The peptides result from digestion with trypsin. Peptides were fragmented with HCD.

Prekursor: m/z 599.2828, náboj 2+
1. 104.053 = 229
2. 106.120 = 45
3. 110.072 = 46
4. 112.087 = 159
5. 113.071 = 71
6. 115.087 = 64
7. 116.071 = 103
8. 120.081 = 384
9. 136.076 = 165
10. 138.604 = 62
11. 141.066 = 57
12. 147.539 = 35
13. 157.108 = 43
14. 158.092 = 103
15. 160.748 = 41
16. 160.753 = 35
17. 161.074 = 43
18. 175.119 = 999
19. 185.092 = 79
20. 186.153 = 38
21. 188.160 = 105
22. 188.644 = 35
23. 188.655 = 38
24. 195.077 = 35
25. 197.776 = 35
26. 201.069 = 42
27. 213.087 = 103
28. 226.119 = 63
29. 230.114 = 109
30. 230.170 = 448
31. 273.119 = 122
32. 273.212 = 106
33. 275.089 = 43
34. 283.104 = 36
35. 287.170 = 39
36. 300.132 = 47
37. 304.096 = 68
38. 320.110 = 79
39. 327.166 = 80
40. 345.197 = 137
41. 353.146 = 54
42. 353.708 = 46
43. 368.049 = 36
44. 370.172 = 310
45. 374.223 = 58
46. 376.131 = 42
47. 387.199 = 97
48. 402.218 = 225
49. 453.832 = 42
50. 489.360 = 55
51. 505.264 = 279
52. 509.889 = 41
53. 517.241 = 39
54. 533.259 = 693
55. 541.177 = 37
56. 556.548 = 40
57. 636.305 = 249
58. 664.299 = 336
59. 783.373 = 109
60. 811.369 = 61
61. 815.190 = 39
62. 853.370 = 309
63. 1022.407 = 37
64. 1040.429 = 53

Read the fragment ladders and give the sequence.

With m/z 599.2828 and charge 2+, the precursor has a neutral mass of 1196.551 Da.

With water plus a proton (19.018) as the starting point, the y ladder from the C-terminus reads:
y1 175.119: +156.101 = R
y3 387.199: +212.080 = possibly D + P
y(n) 853.370: +466.171 = residues left unassigned
From the final y ion to the whole peptide (MH+): 344.19 = D with the terminal +229.16

The b series is read from the N-terminus and starts from a proton (1.007):
b1 345.197: +344.190 = D with the terminal +229.16
b2 402.218: +57.021 = G
b3 533.259: +131.041 = M
b4 664.299: +131.040 = M
b5 811.369: +147.070 = F
Subtracting water and the last b ion from MH+: 368.18 = residues left unassigned

Partial sequence: (tmt)-DGMMF{212.080}R.

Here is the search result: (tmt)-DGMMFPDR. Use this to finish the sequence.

212.080 Da is PD, whose residues add up to 212.080.
Peptide mass: 1196.552 Da (calculated).

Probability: 99%
Fragment ions: immonium M (104.05); immonium R-NH3 (112.09); immonium F (120.08); y1-H2O (157.11); y1-NH3 (158.09); y1 (175.12); internal-PD-CO (185.09); internal-PD (213.09); cleaved tag (230.17); y2-NH3 (273.12); internal-GMM (320.11); b1 (345.20); y3-NH3 (370.17); a2 (374.22); y3 (387.20); b2 (402.22); a3 (505.26); y4-NH3 (517.24); b3 (533.26); a4 (636.31); b4 (664.30); a5 (783.37); b5 (811.37); y7 (853.37)